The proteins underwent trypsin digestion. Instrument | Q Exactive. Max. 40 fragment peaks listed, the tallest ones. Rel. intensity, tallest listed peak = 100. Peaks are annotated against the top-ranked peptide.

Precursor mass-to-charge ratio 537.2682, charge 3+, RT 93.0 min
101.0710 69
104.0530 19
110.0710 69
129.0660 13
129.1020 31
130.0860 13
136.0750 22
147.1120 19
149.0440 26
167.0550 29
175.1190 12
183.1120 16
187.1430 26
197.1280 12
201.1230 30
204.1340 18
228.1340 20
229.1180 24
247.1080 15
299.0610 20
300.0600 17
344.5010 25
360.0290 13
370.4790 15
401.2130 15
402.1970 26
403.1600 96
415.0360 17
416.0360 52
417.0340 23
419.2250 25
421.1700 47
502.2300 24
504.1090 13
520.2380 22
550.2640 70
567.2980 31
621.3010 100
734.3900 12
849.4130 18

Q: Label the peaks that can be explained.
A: {"y(1) +K": 147.1120, "y(2) +G": 204.1340, "y(4) +QS": 419.2250, "y(5) +M": 550.2640, "y(6) +A": 621.3010, "y(7) +I": 734.3900, "y(8) +D": 849.4130, "b(3) +EYQ": 421.1700, "b(4) +V": 520.2380, "y(1)-H2O": 129.1020, "y(1)-NH3": 130.0860, "y(4)-H2O": 401.2130, "y(4)-NH3": 402.1970, "b(3)-H2O": 403.1600, "b(4)-H2O": 502.2300, "internal-LD-CO": 201.1230, "internal-QV": 228.1340, "internal-LD": 229.1180, "immonium Q": 101.0710, "immonium M": 104.0530, "immonium Y": 136.0750}

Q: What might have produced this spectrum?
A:
1) EYQVQLDIAMQSGK (confidence 0.99)

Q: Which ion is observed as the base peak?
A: m/z 621.3010 represents y(6), namely the last 6 residues (AMQSGK), charge 1+.

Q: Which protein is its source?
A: Elongation factor Ts (tsf, P0A6P3, Escherichia coli), residues 194 to 207.

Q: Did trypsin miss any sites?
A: No site was missed.